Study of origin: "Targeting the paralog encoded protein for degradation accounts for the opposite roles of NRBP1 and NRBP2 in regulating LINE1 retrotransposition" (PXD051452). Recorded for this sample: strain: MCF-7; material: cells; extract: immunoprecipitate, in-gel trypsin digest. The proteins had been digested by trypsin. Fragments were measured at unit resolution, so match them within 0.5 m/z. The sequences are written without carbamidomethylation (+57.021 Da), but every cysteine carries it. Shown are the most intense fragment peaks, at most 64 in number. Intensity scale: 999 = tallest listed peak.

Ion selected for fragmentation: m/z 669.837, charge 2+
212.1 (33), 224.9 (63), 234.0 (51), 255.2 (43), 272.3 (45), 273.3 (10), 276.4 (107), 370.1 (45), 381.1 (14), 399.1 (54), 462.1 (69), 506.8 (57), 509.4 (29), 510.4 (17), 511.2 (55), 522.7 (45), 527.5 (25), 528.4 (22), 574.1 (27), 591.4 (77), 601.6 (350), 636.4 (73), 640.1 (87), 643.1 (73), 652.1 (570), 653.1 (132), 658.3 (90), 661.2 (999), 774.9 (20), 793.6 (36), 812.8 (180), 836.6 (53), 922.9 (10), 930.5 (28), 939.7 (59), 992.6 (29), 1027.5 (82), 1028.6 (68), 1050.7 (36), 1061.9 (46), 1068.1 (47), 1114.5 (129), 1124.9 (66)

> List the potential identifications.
{"HSSSQHFQKPR": "99%"}

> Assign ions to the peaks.
y10++ = 601.6, y9 = 1114.5, y5-NH3 = 658.3, y8 = 1027.5, b2 = 224.9, y4-NH3 = 511.2, b4 = 399.1, y2 = 272.3, b4-H2O = 381.1